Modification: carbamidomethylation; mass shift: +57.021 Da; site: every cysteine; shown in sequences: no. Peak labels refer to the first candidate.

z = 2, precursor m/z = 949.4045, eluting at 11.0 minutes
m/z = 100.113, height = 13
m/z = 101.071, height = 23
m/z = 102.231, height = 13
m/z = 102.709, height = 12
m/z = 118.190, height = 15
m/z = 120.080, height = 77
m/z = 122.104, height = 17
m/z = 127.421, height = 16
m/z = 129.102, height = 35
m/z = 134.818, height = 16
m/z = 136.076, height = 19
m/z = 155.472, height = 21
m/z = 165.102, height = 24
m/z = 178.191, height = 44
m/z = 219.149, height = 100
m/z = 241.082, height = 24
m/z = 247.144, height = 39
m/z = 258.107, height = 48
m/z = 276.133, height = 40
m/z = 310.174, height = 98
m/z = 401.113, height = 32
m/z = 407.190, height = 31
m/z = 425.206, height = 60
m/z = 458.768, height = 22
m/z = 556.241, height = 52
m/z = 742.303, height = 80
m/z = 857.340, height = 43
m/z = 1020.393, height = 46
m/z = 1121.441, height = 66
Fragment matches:
mz,ion
310.174,y2
425.206,y3
556.241,y4
742.303,y6
857.340,y7
1020.393,y8
1121.441,y9
247.144,b2
129.102,y1-18
407.190,y3-18
219.149,a2
258.107,int QE
276.133,int FQ
101.071,immonium Q
120.080,immonium F
136.076,immonium Y
Top candidate: VFQECLTYDGEMDYK (firm, 99%)
PTMs: only the fixed ones
Monoisotopic mass: 1896.7910 Da
Intensity explained: 76%
Bonds covered: 8 of 14
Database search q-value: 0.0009

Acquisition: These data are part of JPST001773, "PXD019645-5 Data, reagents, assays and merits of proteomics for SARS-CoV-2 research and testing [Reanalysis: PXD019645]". Digestion: trypsin. Tandem mass spectra were obtained on Orbitrap Fusion Lumos.